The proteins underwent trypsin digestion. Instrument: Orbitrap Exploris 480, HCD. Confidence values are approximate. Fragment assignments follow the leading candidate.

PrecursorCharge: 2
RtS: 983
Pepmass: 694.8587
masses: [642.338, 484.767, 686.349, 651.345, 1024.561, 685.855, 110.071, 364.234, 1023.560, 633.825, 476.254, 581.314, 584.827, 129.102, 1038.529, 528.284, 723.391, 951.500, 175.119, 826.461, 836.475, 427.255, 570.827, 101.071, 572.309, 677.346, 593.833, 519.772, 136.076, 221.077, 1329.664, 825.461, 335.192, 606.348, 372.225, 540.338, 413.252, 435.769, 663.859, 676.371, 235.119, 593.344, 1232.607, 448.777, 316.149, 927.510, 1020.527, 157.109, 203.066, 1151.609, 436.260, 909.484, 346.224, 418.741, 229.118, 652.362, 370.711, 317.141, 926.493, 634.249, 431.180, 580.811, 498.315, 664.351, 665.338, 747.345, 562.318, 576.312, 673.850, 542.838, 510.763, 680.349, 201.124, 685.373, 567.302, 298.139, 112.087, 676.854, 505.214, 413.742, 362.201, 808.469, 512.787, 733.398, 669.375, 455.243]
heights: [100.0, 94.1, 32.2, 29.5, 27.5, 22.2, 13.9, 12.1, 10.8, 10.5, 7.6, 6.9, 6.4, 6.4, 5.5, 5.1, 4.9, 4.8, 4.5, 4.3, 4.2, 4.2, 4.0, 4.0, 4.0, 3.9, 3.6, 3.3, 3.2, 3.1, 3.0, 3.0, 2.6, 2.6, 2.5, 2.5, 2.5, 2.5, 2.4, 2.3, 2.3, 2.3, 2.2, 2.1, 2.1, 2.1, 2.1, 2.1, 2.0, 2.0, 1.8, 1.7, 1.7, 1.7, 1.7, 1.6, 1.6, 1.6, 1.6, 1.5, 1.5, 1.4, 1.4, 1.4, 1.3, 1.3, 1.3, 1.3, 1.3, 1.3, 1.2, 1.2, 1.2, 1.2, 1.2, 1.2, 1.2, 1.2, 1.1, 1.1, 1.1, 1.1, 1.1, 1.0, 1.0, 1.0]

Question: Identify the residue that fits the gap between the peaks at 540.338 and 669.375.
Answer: With a residue mass of 129.043, glutamate (E) matches the gap of 129.037.

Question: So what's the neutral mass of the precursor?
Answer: By the relation M = (m/z − 1.00728) × 2, M is 1387.703 Da.

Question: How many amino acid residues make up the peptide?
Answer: A total of 12 residues.

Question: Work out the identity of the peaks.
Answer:
221.077: y2 +DS
1232.607: y11
540.338: b4
669.375: b5 +E
370.711: b6++ +A
427.255: b7++ +I
484.767: b8++ +D
528.284: b9++ +S
584.827: b10++ +L
642.338: b11++ +D
203.066: y2-H2O
316.149: y3-H2O
652.362: b5-NH3
723.391: b6-NH3
362.201: b6-NH3++
836.475: b7-NH3
418.741: b7-NH3++
951.500: b8-NH3
476.254: b8-NH3++
1038.529: b9-NH3
519.772: b9-NH3++
1151.609: b10-NH3
576.312: b10-NH3++
633.825: b11-NH3++
685.855: precursor-H2O++
686.349: precursor-NH3++
201.124: internal SL
229.118: internal ID
431.180: internal DSLD
112.087: imm R-NH3

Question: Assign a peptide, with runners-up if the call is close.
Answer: RINREAIDSLDS
Conf.: 99%

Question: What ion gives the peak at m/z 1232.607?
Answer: m/z 1232.607 corresponds to y11, i.e. the last 11 residues (INREAIDSLDS), charge 1+.

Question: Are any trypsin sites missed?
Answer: n = 2; after R1 and R4.